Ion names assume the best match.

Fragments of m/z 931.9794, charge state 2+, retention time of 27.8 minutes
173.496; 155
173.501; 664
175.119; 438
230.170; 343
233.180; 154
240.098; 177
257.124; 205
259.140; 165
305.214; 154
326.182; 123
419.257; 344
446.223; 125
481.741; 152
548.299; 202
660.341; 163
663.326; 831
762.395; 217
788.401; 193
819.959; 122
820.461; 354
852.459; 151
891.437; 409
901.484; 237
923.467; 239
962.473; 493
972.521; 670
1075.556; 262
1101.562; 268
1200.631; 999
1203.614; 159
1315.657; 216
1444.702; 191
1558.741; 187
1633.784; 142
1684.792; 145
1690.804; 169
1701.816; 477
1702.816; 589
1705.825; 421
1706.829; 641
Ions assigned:
175.119: y1 +R
660.341: y5
788.401: y6 +Q
901.484: y7 +L
972.521: y8 +A
1101.562: y9 +E
1200.631: y10 +V
1315.657: y11 +D
1444.702: y12 +E
419.257: b1 +[TMTpro]-N
548.299: b2 +E
663.326: b3 +D
762.395: b4 +V
891.437: b5 +E
962.473: b6 +A
1075.556: b7 +L
1203.614: b8 +Q
259.140: y2-NH3
923.467: parent-NH3²⁺
257.124: internal QQ
305.214: intact tag
Proposed sequence: [TMTpro]-NEDVEALQQQQTR (confident)
Chemical formula: C70[13C]7H128N22[15N]2O29
Calculated monoisotopic mass: 1861.9455 Da
Matched intensity: 57%
Backbone bonds with an ion: 9 of 12
Neutral mass: 1861.944 Da
Order not shown by the fragments: Q9-T12

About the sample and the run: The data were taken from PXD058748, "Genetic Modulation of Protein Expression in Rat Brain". The origin of the sample is Rattus norvegicus. Conditions of this sample: material: whole brain. The proteins had been digested by trypsin. Which instrument and fragmentation? Orbitrap Fusion and HCD.